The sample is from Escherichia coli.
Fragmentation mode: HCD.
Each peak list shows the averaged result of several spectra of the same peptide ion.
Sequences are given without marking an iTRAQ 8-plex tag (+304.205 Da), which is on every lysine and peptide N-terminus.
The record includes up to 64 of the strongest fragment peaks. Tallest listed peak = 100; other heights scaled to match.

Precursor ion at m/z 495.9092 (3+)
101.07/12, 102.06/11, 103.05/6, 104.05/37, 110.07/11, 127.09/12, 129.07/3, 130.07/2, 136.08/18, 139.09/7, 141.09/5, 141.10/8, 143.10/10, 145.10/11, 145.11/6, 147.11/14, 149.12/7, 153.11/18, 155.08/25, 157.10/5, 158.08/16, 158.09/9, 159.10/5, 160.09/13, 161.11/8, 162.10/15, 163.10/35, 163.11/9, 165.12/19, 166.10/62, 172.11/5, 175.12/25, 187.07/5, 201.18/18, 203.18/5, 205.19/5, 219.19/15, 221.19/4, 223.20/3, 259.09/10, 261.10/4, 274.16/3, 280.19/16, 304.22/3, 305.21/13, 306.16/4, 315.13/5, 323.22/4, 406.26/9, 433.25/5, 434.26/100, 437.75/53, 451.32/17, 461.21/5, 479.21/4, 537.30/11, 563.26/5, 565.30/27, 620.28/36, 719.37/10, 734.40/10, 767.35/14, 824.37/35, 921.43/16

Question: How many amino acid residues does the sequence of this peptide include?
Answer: 10 residues long.

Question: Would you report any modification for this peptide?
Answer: No.

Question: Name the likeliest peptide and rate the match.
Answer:
#1 EMPGFGEQMR (0.99)

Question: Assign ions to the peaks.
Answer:
imm Q: 101.07
imm E: 102.06
imm M: 104.05
y1-NH3: 158.09
y1: 175.12
whole tag: 305.21
y2: 306.16
internal GEQ: 315.13
a1: 406.26
b1: 434.26
y8++: 461.21
a2: 537.30
y4: 563.26
b2: 565.30
y5: 620.28
b4: 719.37
y6: 767.35
y7: 824.37
y8: 921.43